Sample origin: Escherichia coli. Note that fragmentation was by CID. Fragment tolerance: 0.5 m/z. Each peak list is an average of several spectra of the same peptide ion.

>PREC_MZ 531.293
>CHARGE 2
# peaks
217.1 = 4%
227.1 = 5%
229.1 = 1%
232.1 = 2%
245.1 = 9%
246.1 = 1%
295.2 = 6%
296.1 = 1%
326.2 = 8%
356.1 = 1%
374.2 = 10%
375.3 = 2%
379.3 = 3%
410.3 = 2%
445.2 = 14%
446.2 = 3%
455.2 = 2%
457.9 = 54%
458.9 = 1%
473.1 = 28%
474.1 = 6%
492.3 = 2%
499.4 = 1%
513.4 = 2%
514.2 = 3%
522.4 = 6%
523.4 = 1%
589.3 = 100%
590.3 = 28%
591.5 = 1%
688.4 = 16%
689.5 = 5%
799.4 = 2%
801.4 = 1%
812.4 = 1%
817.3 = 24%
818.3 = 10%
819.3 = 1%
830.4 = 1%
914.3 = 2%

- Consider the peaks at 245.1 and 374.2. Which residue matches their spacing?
  They sit 129.1 apart, and that matches glutamate (E) (residue mass 129.0).

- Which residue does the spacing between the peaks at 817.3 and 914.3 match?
  The spacing of 97.0 matches proline (P), whose residue mass is 97.1.

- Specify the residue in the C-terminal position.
  R (arginine).

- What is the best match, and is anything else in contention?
  FPEVPLFGR (0.99)

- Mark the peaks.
  217.1 [a2]; 227.1 [b2-H2O]; 245.1 [b2]; 295.2 [y5++]; 374.2 [b3]; 375.3 [b3 isotope]; 379.3 [y3]; 445.2 [a4]; 457.9 [y8++]; 473.1 [b4]; 474.1 [b4 isotope]; 522.4 [precursor-H2O++]; 589.3 [y5]; 590.3 [y5 isotope]; 688.4 [y6]; 689.5 [y6 isotope]; 817.3 [y7]; 818.3 [y7 isotope]; 914.3 [y8]

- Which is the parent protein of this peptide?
  Chromosome partition protein MukB (mukB, P22523), residues 772 to 780.

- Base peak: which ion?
  Ion: y5. m/z: 589.3. Corresponds to the last 5 residues (PLFGR), charge 1+.

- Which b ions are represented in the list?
  b2, b3 and b4.

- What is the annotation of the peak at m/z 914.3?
  The peak at m/z 914.3 belongs to y8, i.e. the last 8 residues (PEVPLFGR), charge 1+.